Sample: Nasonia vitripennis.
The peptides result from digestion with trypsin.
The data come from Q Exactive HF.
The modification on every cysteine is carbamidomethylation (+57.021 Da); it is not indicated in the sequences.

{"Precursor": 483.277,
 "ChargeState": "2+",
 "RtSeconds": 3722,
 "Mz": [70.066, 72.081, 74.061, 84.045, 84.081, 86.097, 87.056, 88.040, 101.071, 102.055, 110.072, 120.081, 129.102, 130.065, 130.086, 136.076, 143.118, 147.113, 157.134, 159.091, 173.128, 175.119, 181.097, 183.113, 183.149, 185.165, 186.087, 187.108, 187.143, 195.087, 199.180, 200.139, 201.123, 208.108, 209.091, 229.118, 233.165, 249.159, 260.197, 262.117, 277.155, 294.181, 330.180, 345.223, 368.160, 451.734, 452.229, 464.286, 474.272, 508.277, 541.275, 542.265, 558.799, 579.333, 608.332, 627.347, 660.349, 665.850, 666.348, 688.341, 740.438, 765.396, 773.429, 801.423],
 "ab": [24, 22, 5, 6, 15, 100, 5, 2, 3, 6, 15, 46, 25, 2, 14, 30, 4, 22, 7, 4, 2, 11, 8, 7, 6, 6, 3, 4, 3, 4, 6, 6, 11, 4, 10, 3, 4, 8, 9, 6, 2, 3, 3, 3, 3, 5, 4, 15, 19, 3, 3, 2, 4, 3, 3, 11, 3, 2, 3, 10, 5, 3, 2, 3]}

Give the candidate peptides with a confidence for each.
#1 QPLYGFLK	firm

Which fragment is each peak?
70.07 (immonium P), 84.05 (immonium Q-NH3), 84.08 (immonium K-NH3), 86.10 (immonium L/I), 101.07 (a1), 120.08 (immonium F), 129.10 (y1-H2O), 130.09 (y1-NH3), 136.08 (immonium Y), 147.11 (y1), 208.11 (b2-H2O), 209.09 (b2-NH3), 249.16 (LY-CO internal), 260.20 (y2), 277.16 (LY internal), 368.16 (YGF internal), 464.29 (y4), 474.27 (precursor-H2O²⁺), 541.28 (b5-H2O), 542.27 (b5-NH3), 627.35 (y5), 688.34 (b6-H2O), 740.44 (y6), 801.42 (b7-H2O)

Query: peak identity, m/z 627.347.
That's y5 at m/z 627.347, in other words the last 5 residues (YGFLK), charge 1+.

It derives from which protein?
Beta-hexosaminidase (A0A7M7Q678), residues 316 to 323; it is shared, with other genes numbering 1.

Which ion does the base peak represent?
m/z 86.097 is immonium L/I: the immonium ion of leucine or isoleucine.

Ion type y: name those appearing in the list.
y1, y2, y4, y5 and y6.